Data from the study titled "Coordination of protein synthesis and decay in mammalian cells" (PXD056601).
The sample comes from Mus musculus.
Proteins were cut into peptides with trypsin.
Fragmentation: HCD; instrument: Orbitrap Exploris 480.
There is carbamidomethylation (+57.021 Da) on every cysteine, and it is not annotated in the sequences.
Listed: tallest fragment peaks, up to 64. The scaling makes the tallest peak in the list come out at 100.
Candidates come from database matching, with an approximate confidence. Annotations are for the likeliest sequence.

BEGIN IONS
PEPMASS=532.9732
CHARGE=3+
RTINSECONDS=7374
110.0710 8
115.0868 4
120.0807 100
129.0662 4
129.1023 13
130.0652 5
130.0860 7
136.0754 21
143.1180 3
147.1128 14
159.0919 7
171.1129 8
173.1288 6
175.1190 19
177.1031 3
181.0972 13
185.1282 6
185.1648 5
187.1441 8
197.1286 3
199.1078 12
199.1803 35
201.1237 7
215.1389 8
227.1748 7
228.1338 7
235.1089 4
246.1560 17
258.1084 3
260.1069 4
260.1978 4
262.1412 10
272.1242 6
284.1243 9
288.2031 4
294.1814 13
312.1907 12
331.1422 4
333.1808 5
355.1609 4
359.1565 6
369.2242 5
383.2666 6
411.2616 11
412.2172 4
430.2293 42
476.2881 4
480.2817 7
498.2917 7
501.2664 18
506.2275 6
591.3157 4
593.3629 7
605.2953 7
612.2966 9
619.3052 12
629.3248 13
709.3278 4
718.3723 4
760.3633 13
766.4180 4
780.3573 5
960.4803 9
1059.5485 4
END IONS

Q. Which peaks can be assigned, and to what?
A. y1 = 147.1128; y2 = 262.1412; y4 = 430.2293; y5 = 501.2664; y6 = 629.3248; y7 = 760.3633; y9 = 960.4803; y10 = 1059.5485; b2 = 227.1748; y1-H2O = 129.1023; y1-NH3 = 130.0860; y4-H2O = 412.2172; y6-NH3 = 612.2966; a2 = 199.1803; internal PAD = 284.1243; internal IPT-H2O = 294.1814; internal IPT = 312.1907; internal MQA = 331.1422; internal APAD = 355.1609; internal PTLV = 411.2616; internal PTLVS = 498.2917

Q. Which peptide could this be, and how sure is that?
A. LIPTLVSIMQAPADK (confidence 99%)